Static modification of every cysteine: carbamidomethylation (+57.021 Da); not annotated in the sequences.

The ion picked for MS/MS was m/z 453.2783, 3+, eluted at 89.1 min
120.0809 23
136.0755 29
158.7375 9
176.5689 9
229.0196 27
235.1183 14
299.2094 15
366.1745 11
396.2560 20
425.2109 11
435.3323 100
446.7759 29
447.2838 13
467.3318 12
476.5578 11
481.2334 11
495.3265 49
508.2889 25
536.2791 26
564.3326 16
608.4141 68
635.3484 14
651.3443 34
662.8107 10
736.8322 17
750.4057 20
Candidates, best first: {"KGIPVLVGLLDHP": 0.99}
Monoisotopic mass: 1356.8129 Da
Share of listed intensity explained: 41%
Taxon: Homo sapiens
Neutral mass: 1356.813 Da
Peak annotations:
120.0809 23 unassigned
136.0755 29 unassigned
158.7375 9 unassigned
176.5689 9 unassigned
229.0196 27 unassigned
235.1183 14 y2-H2O
299.2094 15 b3
366.1745 11 int LDH
396.2560 20 b4
425.2109 11 unassigned
435.3323 100 unassigned
446.7759 29 unassigned
447.2838 13 unassigned
467.3318 12 a5
476.5578 11 unassigned
481.2334 11 y4
495.3265 49 b5
508.2889 25 unassigned
536.2791 26 unassigned
564.3326 16 unassigned
608.4141 68 b6
635.3484 14 unassigned
651.3443 34 y6
662.8107 10 unassigned
736.8322 17 unassigned
750.4057 20 y7

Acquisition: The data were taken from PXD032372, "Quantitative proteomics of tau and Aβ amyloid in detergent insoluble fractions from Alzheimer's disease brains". The sample was sourced from Homo sapiens. Recorded for this sample: material: frontal cortex; clinical group: Alzheimer's disease. Proteins were proteolysed with Lys-N. Mass spectrometer: Orbitrap Eclipse. Fragmentation method: HCD.